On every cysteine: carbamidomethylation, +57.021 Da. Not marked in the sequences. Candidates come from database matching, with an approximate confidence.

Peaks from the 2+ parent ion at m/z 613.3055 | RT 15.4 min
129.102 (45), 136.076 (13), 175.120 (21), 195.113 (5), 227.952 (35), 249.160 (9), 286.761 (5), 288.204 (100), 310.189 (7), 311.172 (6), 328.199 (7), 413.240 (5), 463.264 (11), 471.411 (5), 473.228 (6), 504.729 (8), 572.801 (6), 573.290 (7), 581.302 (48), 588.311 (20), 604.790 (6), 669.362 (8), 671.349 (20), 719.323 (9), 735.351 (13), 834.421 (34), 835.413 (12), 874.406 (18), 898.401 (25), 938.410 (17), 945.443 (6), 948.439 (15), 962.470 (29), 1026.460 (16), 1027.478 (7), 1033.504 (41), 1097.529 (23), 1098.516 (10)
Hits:
- KAQYM[Oxidation]ANDLR | 99%
Modified residues: oxidation on M5
Elemental formula: C51H84N16O17S
Matched intensity: 61%
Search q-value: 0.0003
Measured neutral mass: 1224.596 Da
Order not fixed by the main ion series: K1-A2, A6-D8
What each peak is: 175.120 (y1), 288.204 (y2), 588.311 (y5), 735.351 (y6), 898.401 (y7), 1026.460 (y8), 328.199 (b3), 938.410 (b8), 671.349 (y6-CH4SO), 962.470 (y8-CH4SO), 504.729 (y8-H2O^2), 1033.504 (y9-CH4SO), 310.189 (b3-H2O), 311.172 (b3-NH3), 874.406 (b8-CH4SO), 581.302 (parent-CH4SO^2), 604.790 (parent-NH3^2), 136.076 (Imm-Y)

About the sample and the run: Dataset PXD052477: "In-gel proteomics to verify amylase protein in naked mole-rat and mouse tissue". The study covers Mus musculus and Heterocephalus glaber. Experimental condition: extract: in-gel tryptic digest. Protein digestion was performed with trypsin. Fragment spectra were generated by HCD and measured on Orbitrap Exploris 480.